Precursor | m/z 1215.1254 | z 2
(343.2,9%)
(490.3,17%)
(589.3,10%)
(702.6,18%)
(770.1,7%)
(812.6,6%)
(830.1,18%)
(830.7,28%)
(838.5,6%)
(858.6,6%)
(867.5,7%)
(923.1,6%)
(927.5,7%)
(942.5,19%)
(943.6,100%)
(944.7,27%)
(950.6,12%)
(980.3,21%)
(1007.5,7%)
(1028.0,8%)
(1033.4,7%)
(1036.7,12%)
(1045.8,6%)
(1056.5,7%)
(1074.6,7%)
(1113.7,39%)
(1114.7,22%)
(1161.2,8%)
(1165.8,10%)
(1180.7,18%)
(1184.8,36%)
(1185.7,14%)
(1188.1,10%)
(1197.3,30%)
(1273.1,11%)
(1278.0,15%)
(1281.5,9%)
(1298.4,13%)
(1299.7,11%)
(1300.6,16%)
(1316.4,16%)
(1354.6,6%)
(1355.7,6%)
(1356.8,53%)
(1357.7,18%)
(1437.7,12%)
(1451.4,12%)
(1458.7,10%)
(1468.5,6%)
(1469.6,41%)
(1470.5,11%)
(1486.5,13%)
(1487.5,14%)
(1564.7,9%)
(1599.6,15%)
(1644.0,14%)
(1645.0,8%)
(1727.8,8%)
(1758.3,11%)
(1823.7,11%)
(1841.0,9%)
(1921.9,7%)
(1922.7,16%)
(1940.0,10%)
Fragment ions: 343.2 is y3-H2O, 490.3 is y4, 589.3 is y5, 702.6 is y6, 812.6 is y7-H2O, 830.7 is y7, 927.5 is y17-H2O^2, 942.5 is b8-H2O, 943.6 is y8, 944.7 is y8 iso1, 980.3 is y18^2, 1036.7 is y19^2, 1056.5 is b9-NH3, 1113.7 is y10, 1114.7 is y10 iso1, 1184.8 is y11, 1185.7 is y11 iso1, 1316.4 is b12, 1356.8 is y13, 1357.7 is y13 iso1, 1458.7 is a14, 1468.5 is b14-H2O, 1469.6 is y14, 1470.5 is y14 iso1, 1486.5 is b14, 1487.5 is b14 iso1, 1599.6 is b15, 1644.0 is y15, 1645.0 is y15 iso1, 1727.8 is b16, 1841.0 is b17, 1921.9 is b18-H2O, 1940.0 is b18
Top hit: ELDLSNNC[+71.0371]LGDAGILQLVESVR (0.75)
Neutral mass: 2428.236 Da

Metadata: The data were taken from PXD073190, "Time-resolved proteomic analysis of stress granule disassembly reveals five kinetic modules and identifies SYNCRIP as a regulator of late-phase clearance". Species: Homo sapiens. Conditions of this sample: strain: HEK293T; material: stress granule cores (cells); genotype: Halo-FLAG-G3BP1 expression; treatment: sodium arsenite stress then recovery, VL1 UV crosslinking; dose: 300 µM arsenite, 30 min; extract: anti-FLAG immunoprecipitation of G3BP1-proximal proteins. Protease: trypsin. The spectra come from LTQ Orbitrap, and fragmentation was by CID. MS2 resolution: low (0.5 m/z tolerance).